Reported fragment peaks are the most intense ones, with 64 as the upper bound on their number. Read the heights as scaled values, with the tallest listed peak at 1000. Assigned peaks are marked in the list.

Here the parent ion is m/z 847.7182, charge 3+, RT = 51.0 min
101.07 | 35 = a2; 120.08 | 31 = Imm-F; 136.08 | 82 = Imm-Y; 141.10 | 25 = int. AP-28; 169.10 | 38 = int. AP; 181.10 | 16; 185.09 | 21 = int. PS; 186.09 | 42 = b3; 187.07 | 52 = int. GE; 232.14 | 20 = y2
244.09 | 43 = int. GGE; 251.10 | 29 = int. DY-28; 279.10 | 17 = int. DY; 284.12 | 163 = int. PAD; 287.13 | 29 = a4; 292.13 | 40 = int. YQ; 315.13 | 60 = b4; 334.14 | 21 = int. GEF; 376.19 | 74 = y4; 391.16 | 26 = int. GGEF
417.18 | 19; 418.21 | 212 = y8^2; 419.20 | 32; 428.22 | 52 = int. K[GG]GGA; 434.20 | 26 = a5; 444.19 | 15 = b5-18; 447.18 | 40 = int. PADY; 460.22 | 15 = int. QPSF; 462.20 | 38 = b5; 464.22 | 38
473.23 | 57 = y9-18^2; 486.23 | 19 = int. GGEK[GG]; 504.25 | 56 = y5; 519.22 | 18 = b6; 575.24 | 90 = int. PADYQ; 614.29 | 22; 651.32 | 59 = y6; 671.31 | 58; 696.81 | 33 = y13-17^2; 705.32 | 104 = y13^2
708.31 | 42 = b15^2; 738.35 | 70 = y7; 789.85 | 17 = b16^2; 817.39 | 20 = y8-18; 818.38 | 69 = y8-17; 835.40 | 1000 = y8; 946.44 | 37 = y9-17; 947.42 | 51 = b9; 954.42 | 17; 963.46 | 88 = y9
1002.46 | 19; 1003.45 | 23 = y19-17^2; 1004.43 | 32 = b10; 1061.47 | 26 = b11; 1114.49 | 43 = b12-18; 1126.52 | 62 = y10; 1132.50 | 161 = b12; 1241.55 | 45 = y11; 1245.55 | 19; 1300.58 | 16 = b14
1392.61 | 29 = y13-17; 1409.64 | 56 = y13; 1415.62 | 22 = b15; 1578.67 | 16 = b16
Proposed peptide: AGGEFGGEK[GG]GGAPADYQPSFQGSGR
How sure: very high, 99%
PTMs: a diglycine remnant of ubiquitin on K9 | Elemental formula: C108H157N33O39 | Share of listed intensity explained: 94% | Bond coverage: 17 of 24 | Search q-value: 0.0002 | Order taken from the database: A1-G3, G7-K9, P13-A14, G22-S23, G24-R25

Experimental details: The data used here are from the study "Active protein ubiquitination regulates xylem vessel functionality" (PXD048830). In terms of species, the sample is from Arabidopsis thaliana. Arabidopsis seedlings carrying inducible VND7-VP16-GR, vector control, and seiv6 or seiv9 suppressor mutants were treated with dexamethasone or DMSO for 6 h. Ubiquitinated peptides were enriched and profiled to see how VND7 induction changes ubiquitination and how seiv mutations disturb it. Sample conditions: material: seedling; treatment: dexamethasone (DEX); dose: 10 uM; time: 6 h; medium: Murashige and Skoog medium; extract: ubiquitin remnant (K-ε-GG) peptide immunoprecipitation. Enzymatic digestion was performed using trypsin. Mass spectrometer Q Exactive Plus, fragmentation HCD.